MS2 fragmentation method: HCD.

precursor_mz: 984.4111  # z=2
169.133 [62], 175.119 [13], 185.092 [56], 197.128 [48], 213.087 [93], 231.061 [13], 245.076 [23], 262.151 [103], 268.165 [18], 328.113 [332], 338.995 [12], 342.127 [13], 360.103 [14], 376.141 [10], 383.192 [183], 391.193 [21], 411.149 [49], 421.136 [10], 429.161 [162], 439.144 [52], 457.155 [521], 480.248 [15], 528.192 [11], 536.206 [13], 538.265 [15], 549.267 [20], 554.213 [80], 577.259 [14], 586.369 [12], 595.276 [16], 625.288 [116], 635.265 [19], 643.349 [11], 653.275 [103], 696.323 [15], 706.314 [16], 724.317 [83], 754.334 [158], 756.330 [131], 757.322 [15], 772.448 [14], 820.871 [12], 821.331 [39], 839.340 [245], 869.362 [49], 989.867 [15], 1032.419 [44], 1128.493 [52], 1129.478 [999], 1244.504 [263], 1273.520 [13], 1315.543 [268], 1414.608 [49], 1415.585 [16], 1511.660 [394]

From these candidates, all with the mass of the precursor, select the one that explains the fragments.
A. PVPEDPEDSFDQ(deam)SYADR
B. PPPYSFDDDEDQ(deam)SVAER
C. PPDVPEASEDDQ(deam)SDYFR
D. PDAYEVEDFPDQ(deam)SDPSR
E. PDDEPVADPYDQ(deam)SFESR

Answer: E

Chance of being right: 0.99
Assignments: 169.133 int PV-CO, 175.119 y1, 185.092 a2, 197.128 int PV, 213.087 b2, 231.061 int DD, 245.076 int DE, 262.151 y2, 268.165 int PVA, 328.113 b3, 342.127 int DEP, 360.103 int DDE, 383.192 int PVAD, 391.193 y3, 429.161 a4, 439.144 b4-H2O, 457.155 b4, 480.248 int PVADP, 538.265 y4, 554.213 b5, 625.288 y5, 635.265 b6-H2O, 653.275 b6, 696.323 a7, 724.317 b7, 754.334 y6, 756.330 y13++, 821.331 b8-H2O, 839.340 b8, 869.362 y7, 1032.419 y8, 1129.478 y9, 1244.504 y10, 1315.543 y11, 1414.608 y12, 1511.660 y13